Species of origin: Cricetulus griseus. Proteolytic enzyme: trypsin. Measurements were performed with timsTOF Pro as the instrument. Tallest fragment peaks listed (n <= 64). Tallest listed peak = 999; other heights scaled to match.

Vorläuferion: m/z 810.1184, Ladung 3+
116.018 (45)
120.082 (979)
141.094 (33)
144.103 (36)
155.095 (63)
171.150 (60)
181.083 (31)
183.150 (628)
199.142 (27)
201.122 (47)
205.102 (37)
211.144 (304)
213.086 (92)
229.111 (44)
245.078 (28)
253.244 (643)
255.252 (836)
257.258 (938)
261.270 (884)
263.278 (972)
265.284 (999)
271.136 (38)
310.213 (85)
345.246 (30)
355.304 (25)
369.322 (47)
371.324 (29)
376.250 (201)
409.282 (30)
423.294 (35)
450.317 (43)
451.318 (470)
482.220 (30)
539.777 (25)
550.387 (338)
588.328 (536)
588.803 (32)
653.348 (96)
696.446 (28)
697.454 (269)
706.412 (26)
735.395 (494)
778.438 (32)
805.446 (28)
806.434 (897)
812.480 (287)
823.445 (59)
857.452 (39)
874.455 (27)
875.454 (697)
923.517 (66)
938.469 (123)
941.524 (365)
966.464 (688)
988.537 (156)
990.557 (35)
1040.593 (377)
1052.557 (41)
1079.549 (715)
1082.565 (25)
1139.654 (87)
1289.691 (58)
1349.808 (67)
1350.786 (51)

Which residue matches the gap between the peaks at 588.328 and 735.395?
Gap: 147.067 | Match: phenylalanine (F) | Residue mass: 147.068

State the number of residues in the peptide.
The peptide is 16 residues long.

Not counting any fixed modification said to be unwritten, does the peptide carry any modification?
Yes, the following: a TMTpro tag on the N-terminus, carbamidomethylation on C6 and a TMTpro tag on K16.

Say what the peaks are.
{"451.32": "y1", "550.39": "y2", "697.45": "y3", "812.48": "y4", "941.52": "y5", "1040.59": "y6", "1139.65": "y7", "376.25": "b1", "588.33": "b3", "735.40": "b4", "806.43": "b5", "966.46": "b6", "1079.55": "b7", "1289.69": "b9", "923.52": "y5-H2O", "778.44": "a5", "938.47": "a6", "171.15": "int VV-CO", "183.15": "int LP-CO", "199.14": "int VV", "211.14": "int LP", "213.09": "int PD", "245.08": "int ED", "310.21": "int PLV", "409.28": "int PLVV", "423.29": "int LPLV", "653.35": "int PLVVED", "120.08": "imm. F"}

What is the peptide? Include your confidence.
[+304.2071]-APDFAC[+57.0215]LPLVVEDFVK[+304.2071]
Confidence: 0.99
Runners-up: none close

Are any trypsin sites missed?
Count: 0.